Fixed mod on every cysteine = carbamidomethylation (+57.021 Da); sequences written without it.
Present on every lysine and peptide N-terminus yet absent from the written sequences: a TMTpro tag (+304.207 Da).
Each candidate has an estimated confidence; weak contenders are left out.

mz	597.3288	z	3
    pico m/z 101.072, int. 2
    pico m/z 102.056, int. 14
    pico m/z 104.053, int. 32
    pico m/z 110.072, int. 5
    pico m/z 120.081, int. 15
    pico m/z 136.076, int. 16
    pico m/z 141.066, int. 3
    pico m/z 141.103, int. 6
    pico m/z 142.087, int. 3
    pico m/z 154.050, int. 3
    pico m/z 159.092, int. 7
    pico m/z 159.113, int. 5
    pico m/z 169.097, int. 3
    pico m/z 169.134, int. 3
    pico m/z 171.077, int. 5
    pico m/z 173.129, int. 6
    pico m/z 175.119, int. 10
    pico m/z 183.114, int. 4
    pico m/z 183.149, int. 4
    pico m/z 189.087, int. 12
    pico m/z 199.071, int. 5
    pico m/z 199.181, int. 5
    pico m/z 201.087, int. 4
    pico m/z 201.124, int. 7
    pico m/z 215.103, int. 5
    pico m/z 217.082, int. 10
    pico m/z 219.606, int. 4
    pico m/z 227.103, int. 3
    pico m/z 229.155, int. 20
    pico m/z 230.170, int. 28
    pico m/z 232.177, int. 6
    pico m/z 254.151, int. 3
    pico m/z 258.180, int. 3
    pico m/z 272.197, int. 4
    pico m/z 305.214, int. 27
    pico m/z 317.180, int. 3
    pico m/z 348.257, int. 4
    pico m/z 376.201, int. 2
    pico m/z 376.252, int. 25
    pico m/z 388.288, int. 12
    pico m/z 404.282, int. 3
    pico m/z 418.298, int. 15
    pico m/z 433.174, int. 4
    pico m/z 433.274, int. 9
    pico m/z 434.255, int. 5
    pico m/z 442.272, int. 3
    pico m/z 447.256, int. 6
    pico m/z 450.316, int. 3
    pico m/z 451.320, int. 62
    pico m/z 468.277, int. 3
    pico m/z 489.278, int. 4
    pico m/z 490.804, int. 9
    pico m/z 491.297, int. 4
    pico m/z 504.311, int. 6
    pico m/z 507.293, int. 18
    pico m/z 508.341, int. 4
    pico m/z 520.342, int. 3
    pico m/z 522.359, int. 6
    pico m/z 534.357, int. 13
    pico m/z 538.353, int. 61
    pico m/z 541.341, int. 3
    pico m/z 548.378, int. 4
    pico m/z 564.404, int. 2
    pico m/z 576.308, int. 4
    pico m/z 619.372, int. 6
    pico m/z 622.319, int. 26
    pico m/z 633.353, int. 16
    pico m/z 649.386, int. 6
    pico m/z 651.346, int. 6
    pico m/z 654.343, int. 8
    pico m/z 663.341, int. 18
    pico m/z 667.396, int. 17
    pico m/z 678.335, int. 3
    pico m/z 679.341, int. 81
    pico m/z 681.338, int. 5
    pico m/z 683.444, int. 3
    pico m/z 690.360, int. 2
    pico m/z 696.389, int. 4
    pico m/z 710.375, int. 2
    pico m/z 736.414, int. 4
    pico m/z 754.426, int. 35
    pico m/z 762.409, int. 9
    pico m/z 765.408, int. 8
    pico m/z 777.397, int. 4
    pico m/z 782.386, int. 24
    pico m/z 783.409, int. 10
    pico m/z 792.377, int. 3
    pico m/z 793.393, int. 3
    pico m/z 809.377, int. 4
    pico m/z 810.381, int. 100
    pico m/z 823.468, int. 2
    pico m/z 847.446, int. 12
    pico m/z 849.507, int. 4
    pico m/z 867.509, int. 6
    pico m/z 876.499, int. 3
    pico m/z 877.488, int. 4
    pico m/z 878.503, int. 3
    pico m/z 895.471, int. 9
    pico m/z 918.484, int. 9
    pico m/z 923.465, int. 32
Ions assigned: 102.056 immonium E, 104.053 immonium M, 173.129 int(LS-28), 183.114 int(LS-18), 189.087 int(SE-28), 199.071 int(SE-18), 201.124 int(LS), 217.082 int(SE), 305.214 cleaved tag, 348.257 a1, 376.252 b1, 434.255 y5^2, 451.320 y1, 489.278 b2-18, 490.804 y6^2, 507.293 b2, 520.342 y2-18, 538.353 y2, 622.319 b3, 649.386 y3-18, 651.346 a4, 667.396 y3, 679.341 b4, 736.414 y4-18, 754.426 y4, 782.386 a5, 792.377 b5-18, 810.381 b5, 849.507 y5-18, 867.509 y5, 895.471 a6, 923.465 b6
Assignment: AMN(+0.98)GMLLSESK [0.99]
Chemical formula: C64[13C]14H134N14[15N]4O24S2 | Monoisotopic mass: 1788.9611 Da | Precursor error: +1.9 ppm | Matched intensity: 61% | Precursor neutral mass: 1788.965 Da | Stretches of unproven order: none

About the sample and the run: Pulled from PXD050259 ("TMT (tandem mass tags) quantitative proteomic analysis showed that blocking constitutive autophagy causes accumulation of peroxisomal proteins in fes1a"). Organism(s): Arabidopsis thaliana. Sample details: material: seedlings; medium: MS solid medium. The sample was digested using trypsin. Fragmentation by HCD; spectra measured on Q Exactive HF.